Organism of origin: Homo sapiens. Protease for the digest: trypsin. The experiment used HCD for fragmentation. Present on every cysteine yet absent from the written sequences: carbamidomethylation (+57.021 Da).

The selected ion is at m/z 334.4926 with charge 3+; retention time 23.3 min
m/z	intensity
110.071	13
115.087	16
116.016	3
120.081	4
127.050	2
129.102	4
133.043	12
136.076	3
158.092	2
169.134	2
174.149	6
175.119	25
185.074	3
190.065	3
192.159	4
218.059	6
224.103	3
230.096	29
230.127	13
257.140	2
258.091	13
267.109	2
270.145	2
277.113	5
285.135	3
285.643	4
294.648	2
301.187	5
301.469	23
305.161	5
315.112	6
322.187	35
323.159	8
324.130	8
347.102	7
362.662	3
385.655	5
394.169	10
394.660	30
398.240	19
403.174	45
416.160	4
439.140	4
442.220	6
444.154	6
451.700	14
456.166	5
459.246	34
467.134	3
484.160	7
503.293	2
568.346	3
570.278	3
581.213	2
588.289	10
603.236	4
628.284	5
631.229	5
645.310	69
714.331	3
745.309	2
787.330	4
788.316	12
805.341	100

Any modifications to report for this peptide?
None.

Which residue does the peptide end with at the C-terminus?
Arginine, i.e. R.

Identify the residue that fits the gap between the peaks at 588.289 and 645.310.
A difference of 57.021 is observed; it matches glycine (G), residue mass 57.021.

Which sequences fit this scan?
VPCGEHFR [very strong, 99%]

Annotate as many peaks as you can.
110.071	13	imm. H
115.087	16	none
116.016	3	none
120.081	4	imm. F
127.050	2	none
129.102	4	none
133.043	12	imm. C(cam)
136.076	3	none
158.092	2	y1-NH3+
169.134	2	a2+
174.149	6	none
175.119	25	y1+
185.074	3	none
190.065	3	CG-CO internal
192.159	4	none
218.059	6	CG internal
224.103	3	none
230.096	29	PC-CO internal
230.127	13	y3++
257.140	2	HF-CO internal
258.091	13	PC internal
267.109	2	EH internal
270.145	2	none
277.113	5	none
285.135	3	HF internal
285.643	4	y4-H2O++
294.648	2	y4++
301.187	5	none
301.469	23	y7+++
305.161	5	y2-NH3+
315.112	6	PCG internal
322.187	35	y2+
323.159	8	y5++
324.130	8	GEH internal
347.102	7	CGE internal
362.662	3	none
385.655	5	none
394.169	10	y6-H2O++
394.660	30	y6-NH3++
398.240	19	none
403.174	45	y6++
416.160	4	none
439.140	4	none
442.220	6	y3-NH3+
444.154	6	PCGE internal
451.700	14	y7++
456.166	5	none
459.246	34	y3+
467.134	3	none
484.160	7	CGEH internal
503.293	2	none
568.346	3	none
570.278	3	y4-H2O+
581.213	2	PCGEH internal
588.289	10	y4+
603.236	4	none
628.284	5	y5-NH3+
631.229	5	none
645.310	69	y5+
714.331	3	none
745.309	2	none
787.330	4	y6-H2O+
788.316	12	y6-NH3+
805.341	100	y6+